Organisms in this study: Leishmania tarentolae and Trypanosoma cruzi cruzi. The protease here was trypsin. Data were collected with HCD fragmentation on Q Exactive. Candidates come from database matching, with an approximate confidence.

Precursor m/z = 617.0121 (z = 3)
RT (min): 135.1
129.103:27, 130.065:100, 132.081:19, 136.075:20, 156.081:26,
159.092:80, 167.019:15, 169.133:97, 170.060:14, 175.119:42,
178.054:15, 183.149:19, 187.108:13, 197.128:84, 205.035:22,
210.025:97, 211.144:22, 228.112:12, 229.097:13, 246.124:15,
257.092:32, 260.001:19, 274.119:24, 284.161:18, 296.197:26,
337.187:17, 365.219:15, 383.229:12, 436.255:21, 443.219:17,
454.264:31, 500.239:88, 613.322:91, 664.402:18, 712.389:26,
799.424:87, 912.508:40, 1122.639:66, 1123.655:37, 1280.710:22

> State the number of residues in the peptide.
It has 17 residues.

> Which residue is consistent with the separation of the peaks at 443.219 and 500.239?
Measured gap 57.020 versus residue mass 57.021: a match to glycine (G).

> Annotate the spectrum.
| m/z | ion |
|---|---|
| 169.133 | int(PV-CO) |
| 613.322 | y(5) |
| 500.239 | y(4) |
| 799.424 | y(7) |
| 197.128 | int(PV) |
| 159.092 | Imm-W |
| 1122.639 | y(10) |
| 175.119 | y(1) |
| 912.508 | y(8) |
| 454.264 | int(PVVSA) |
| 296.197 | int(PVV) |
| 712.389 | y(6) |
| 274.119 | b(2) |
| 211.144 | int(PL) |
| 1280.710 | y(12) |
| 183.149 | int(PL-CO) |
| 284.161 | int(SPV) |
| 443.219 | y(3) |
| 246.124 | a(2) |
| 187.108 | int(VS) |
| 383.229 | int(SPVV) |

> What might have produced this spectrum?
1. WSPVVSAPLLSVIGMHR, probability 99%

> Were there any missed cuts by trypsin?
None were missed.

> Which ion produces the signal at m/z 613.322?
The signal at m/z 613.322 is annotated y(5): the last 5 residues (IGMHR), charge 1+.

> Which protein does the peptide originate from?
Uncharacterized protein (LtaPh_3104000, A0A640KU65, Leishmania tarentolae), residues 416 to 432.